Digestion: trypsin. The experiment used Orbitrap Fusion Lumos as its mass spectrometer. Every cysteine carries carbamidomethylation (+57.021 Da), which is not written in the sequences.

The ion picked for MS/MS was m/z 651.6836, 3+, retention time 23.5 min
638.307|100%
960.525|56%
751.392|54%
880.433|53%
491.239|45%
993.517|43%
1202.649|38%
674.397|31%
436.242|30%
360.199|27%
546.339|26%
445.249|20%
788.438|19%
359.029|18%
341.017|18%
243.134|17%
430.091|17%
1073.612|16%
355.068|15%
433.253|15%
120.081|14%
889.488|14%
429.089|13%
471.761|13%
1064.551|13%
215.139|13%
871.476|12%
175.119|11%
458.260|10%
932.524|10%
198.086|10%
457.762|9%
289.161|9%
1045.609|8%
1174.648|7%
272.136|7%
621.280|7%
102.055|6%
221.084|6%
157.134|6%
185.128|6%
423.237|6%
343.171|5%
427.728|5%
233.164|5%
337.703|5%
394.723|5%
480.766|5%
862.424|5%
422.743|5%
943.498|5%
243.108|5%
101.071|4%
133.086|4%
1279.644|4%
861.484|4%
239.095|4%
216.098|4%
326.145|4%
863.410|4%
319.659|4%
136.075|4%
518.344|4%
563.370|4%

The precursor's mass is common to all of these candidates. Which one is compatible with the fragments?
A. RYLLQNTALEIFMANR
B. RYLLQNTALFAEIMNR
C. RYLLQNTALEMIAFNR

A fits best.

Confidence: 99%
Fragment ions: 175.119 [y1 +R], 289.161 [y2 +N], 360.199 [y3 +A], 491.239 [y4 +M], 638.307 [y5 +F], 319.659 [y5^2], 751.392 [y6 +I], 880.433 [y7 +E], 993.517 [y8 +L], 1064.551 [y9 +A], 1279.644 [y11 +NT], 433.253 [b3 +RYL], 546.339 [b4 +L], 674.397 [b5 +Q], 337.703 [b5^2], 788.438 [b6 +N], 394.723 [b6^2], 889.488 [b7 +T], 445.249 [b7^2], 960.525 [b8 +A], 480.766 [b8^2], 1073.612 [b9 +L], 1202.649 [b10 +E], 272.136 [y2-NH3], 343.171 [y3-NH3], 621.280 [y5-NH3], 862.424 [y7-H2O], 863.410 [y7-NH3], 871.476 [b7-H2O], 436.242 [b7-H2O^2], 943.498 [b8-NH3], 471.761 [b8-H2O^2], 518.344 [a4], 932.524 [a8], 1045.609 [a9], 157.134 [internal-AL-CO], 185.128 [internal-AL], 198.086 [internal-NT-H2O], 215.139 [internal-LE-CO], 216.098 [internal-NT], 243.108 [internal-QN], 243.134 [internal-LE], 101.071 [immonium Q], 102.055 [immonium E], 120.081 [immonium F], 136.075 [immonium Y]